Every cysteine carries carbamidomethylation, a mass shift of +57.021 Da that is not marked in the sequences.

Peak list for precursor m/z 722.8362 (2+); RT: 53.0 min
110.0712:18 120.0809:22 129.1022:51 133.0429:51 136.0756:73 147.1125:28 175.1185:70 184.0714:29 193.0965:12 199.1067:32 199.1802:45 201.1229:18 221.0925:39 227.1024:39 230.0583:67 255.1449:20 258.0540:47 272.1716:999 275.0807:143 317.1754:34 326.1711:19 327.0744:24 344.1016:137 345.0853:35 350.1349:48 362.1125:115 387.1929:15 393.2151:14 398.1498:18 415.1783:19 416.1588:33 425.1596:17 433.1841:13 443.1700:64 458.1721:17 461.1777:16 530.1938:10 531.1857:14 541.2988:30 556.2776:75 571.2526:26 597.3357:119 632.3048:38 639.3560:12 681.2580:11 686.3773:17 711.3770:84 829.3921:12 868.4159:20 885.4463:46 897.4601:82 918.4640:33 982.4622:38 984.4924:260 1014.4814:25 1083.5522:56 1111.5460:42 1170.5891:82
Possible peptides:
1) CNSVSWNPLDPR - 99%
Calculated mass: 1443.6565 Da | Explained intensity: 68% | Backbone bonds with an ion: 8 of 11 | Organism: Sordaria macrospora | Residues the ladder does not order: C1-N2, P8-D10
Fragment ions: 175.1185: y1, 272.1716: y2, 597.3357: y5, 711.3770: y6, 897.4601: y7, 984.4924: y8, 1083.5522: y9, 1170.5891: y10, 275.0807: b2, 362.1125: b3, 461.1777: b4, 255.1449: y2-17, 258.0540: b2-17, 344.1016: b3-18, 345.0853: b3-17, 443.1700: b4-18, 531.1857: b5-17, 133.0429: a1, 433.1841: a4, 326.1711: int(PLD)
Probable second peptide in the scan: YGEINNDFVM(ox)VK/2 at m/z 722.84, with 147.1125: y1, 221.0925: b2, 350.1349: b3, 393.2151: y3, 639.3560: y5, 982.4622: y8

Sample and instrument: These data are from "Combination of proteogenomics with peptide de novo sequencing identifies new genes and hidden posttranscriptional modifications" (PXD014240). Source species: Sordaria macrospora. Recorded for this sample: strain: R19027 (wild type); genotype: wild type; genome: PRJNA391581; material: mycelium; time: 7 days; medium: BMM liquid medium; method: trypsin digestion, pH 8. Digested with trypsin.